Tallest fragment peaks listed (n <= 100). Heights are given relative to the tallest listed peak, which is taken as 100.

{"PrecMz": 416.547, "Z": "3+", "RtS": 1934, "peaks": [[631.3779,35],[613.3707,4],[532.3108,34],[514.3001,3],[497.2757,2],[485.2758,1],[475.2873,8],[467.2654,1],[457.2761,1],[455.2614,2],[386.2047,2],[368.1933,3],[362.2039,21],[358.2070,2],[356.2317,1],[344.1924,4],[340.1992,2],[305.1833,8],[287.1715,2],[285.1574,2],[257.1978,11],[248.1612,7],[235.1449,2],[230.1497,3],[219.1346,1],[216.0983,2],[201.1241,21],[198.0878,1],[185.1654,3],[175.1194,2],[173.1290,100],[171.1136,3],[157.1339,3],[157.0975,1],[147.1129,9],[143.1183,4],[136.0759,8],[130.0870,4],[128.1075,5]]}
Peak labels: Y immonium at 136.0759, y1 at 175.1194, a2 at 235.1449, b3-H2O at 358.2070
What it could be: {"YVLAC(+57.02)DIHTR": "60%"}
Measured neutral mass: 1246.619 Da
Probable second peptide in the scan: SLVGLGGTK, 2+, precursor 416.25. Ions: y1 at 147.1129, b2 at 201.1241, y2 at 248.1612, y3 at 305.1833, y4 at 362.2039, y5 at 475.2873, y6 at 532.3108, y7 at 631.3779

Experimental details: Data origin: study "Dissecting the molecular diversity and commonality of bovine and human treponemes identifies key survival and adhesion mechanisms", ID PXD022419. Experimental condition: material: cell pellet. Proteolysis was carried out with trypsin. Mass spectrometer: Q Exactive.